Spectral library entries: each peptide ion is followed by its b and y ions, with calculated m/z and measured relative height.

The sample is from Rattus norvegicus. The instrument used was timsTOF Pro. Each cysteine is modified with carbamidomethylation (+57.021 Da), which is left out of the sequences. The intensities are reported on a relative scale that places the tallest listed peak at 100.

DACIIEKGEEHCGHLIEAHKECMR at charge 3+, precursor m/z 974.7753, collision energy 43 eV
347.102	53	b(3)
460.186	41	b(4)
595.233	100	y(4)
1060.466	32	y(8)
1111.007	39	y(18)++
1173.550	10	y(9)
1175.528	20	y(19)++

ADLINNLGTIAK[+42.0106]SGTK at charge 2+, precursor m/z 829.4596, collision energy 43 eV
248.160	8	y(2)
300.155	60	b(3)
305.182	11	y(3)
392.214	34	y(4)
413.239	30	b(4)
527.282	12	b(5)
562.320	28	y(5)
633.357	79	y(6)
641.325	28	b(6)
746.441	28	y(7)
754.409	48	b(7)
811.431	7	b(8)
847.488	22	y(8)
904.510	100	y(9)
912.479	7	b(9)
1017.594	23	y(10)
1025.563	8	b(10)
1096.600	3	b(11)
1131.637	19	y(11)
1245.680	24	y(12)
1266.705	8	b(12)
1353.737	5	b(13)
1358.764	6	y(13)
1471.848	1	y(14)
1511.806	9	b(15)

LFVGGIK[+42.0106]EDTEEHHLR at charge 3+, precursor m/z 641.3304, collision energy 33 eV
261.160	16	b(2)
281.664	9	y(4)++
288.203	8	y(2)
346.185	8	y(5)++
360.228	10	b(3)
417.250	1	b(4)
425.262	15	y(3)
461.230	7	y(7)++
474.271	10	b(5)
518.744	6	y(8)++
562.321	9	y(4)
583.265	15	y(9)++
587.355	3	b(6)
668.318	22	y(10)++
691.363	13	y(5)
724.860	9	y(11)++
753.371	7	y(12)++
757.461	3	b(7)
781.882	100	y(13)++
820.406	4	y(6)
831.416	76	y(14)++
874.436	3	b(15)++
886.503	5	b(8)
904.950	13	y(15)++
921.454	11	y(7)
1036.481	13	y(8)
1165.523	9	y(9)
1335.629	2	y(10)

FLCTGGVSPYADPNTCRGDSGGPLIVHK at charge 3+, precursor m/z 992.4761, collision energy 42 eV
261.160	100	b(2)
383.240	64	y(3)
421.190	59	b(3)
522.238	70	b(4)
579.260	40	b(5)
735.349	46	b(7)
820.504	57	y(8)
1022.563	47	y(10)
1121.039	59	y(21)++
1170.574	37	y(22)++
1199.084	52	y(23)++
1227.595	72	y(24)++
1278.119	50	y(25)++
1297.094	55	b(25)++

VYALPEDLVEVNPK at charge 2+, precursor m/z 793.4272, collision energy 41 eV
244.166	8	y(2)
263.139	35	b(2)
334.176	80	b(3)
358.208	27	y(3)
447.260	21	b(4)
457.277	21	y(4)
544.313	11	b(5)
586.320	26	y(5)
673.356	20	b(6)
685.388	26	y(6)
788.383	10	b(7)
798.472	19	y(7)
901.467	8	b(8)
913.499	25	y(8)
1000.535	10	b(9)
1042.542	9	y(9)
1139.594	100	y(10)
1228.646	7	b(11)
1252.678	16	y(11)
1323.715	11	y(12)
1486.779	8	y(13)

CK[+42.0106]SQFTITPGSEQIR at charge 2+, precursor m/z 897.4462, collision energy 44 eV
288.203	8	y(2)
331.143	24	b(2)
416.262	14	y(3)
418.175	32	b(3)
545.304	6	y(4)
546.234	30	b(4)
632.336	18	y(5)
689.358	9	y(6)
693.302	44	b(5)
786.410	100	y(7)
794.350	24	b(6)
887.458	84	y(8)
907.434	19	b(7)
1000.542	15	y(9)
1008.482	24	b(8)
1101.590	22	y(10)
1105.535	5	b(9)
1248.658	18	y(11)
1376.717	6	y(12)
1463.749	8	y(13)

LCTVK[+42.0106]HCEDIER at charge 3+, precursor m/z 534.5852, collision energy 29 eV
274.122	53	b(2)
304.162	67	y(2)
391.205	72	b(6)++
417.246	39	y(3)
479.706	73	y(7)++
532.273	48	y(4)
535.742	76	b(8)++
564.759	59	y(8)++
614.293	75	y(9)++
661.315	38	y(5)
664.817	100	y(10)++
744.832	85	y(11)++
821.346	56	y(6)
958.405	48	y(7)
1128.510	60	y(8)

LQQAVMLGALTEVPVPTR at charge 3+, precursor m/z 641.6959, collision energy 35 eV
242.150	14	b(2)
285.174	14	y(5)++
334.708	11	y(6)++
370.208	5	b(3)
373.219	8	y(3)
441.246	9	b(4)
472.288	8	y(4)
540.314	14	b(5)
569.341	100	y(5)
570.325	6	y(11)++
668.409	21	y(6)
671.354	22	b(6)
784.439	8	b(7)
797.452	19	y(7)
841.460	7	b(8)
841.469	10	y(16)++
898.499	6	y(8)
912.497	8	b(9)
1011.583	8	y(9)
1025.581	8	b(10)
1082.620	6	y(10)
1126.629	2	b(11)
1139.642	7	y(11)

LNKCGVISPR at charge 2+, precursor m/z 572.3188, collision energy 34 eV
472.288	48	y(4)
516.260	100	b(4)
628.378	56	y(6)
788.408	73	y(7)
916.503	40	y(8)

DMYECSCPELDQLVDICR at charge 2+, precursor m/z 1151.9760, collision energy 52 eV
247.075	48	b(2)
335.150	76	y(2)
410.138	64	b(3)
448.234	79	y(3)
539.181	56	b(4)
563.261	100	y(4)
662.329	58	y(5)
699.211	70	b(5)
775.413	43	y(6)
786.243	57	b(6)
903.472	38	y(7)
946.274	38	b(7)
1018.499	41	y(8)
1131.583	32	y(9)
1172.369	38	b(9)
1285.453	59	b(10)
1357.678	73	y(11)
1517.709	48	y(12)
1604.741	33	y(13)

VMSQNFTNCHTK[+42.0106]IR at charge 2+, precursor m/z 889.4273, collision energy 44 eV
231.116	81	b(2)
288.203	73	y(2)
446.207	89	b(4)
458.309	75	y(3)
559.356	100	y(4)
560.250	65	b(5)
696.415	53	y(5)
707.318	32	b(6)
808.366	59	b(7)
856.446	23	y(6)
922.409	11	b(8)
970.489	40	y(7)
1071.536	76	y(8)
1218.605	27	y(9)
1320.546	42	b(11)
1332.648	44	y(10)